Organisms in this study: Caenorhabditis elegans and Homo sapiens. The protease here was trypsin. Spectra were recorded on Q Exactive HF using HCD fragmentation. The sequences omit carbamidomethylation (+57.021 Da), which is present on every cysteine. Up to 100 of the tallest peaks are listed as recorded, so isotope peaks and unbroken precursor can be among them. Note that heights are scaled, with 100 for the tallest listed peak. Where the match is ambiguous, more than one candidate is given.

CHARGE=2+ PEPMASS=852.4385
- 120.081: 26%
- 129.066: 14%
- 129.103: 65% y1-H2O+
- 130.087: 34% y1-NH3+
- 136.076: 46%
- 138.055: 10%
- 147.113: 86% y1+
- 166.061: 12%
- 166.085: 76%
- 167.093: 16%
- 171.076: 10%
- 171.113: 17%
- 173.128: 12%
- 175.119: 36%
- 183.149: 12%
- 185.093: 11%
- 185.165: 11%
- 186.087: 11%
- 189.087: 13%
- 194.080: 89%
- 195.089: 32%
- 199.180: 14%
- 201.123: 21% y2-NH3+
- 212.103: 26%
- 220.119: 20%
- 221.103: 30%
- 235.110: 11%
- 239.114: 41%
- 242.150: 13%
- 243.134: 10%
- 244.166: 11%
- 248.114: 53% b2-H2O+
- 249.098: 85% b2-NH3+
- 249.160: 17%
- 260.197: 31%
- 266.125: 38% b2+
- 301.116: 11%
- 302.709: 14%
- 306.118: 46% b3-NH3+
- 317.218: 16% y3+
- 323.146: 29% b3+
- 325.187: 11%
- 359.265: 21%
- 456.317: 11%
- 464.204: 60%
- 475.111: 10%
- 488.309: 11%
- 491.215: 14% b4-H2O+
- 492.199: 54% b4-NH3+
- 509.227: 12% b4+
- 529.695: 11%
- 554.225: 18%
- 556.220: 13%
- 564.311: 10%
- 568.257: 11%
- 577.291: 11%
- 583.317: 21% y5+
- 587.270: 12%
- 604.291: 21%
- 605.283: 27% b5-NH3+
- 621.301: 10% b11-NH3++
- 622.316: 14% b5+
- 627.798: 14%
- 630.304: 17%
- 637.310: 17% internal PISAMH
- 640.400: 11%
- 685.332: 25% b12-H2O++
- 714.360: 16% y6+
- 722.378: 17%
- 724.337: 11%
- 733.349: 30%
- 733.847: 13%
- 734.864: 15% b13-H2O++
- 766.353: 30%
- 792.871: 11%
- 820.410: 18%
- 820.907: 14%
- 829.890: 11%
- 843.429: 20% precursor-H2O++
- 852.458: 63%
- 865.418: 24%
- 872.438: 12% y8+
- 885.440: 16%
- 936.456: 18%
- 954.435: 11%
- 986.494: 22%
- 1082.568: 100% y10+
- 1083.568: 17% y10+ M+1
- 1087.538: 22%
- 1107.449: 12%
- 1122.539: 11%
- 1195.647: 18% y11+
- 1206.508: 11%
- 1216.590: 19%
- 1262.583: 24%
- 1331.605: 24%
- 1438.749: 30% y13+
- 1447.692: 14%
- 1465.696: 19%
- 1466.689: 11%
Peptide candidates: {"QHGWLPISAMHEVAK": 0.99}
Mods: none
Theoretical neutral mass: 1702.8613 Da
Mass error: +0.6 ppm
Matched intensity: 38%
Protein match: Probable NADH dehydrogenase [ubiquinone] flavoprotein 2, mitochondrial (nduv-2, Q20719)
Taxon: Caenorhabditis elegans
Precursor neutral mass: 1702.862 Da
Stretches of unproven order: Q1-H2, P6-I7, S8-A9, H11-E12, V13-A14
Another precursor seems to contribute: TSGQDETTYSAFLER, 2+, precursor 852.89. Ions: 175.119 = y1+; 189.087 = b2+; 564.311 = y4+; 722.378 = y6+; 986.494 = y8+; 1087.538 = y9+; 1216.590 = y10+; 1331.605 = y11+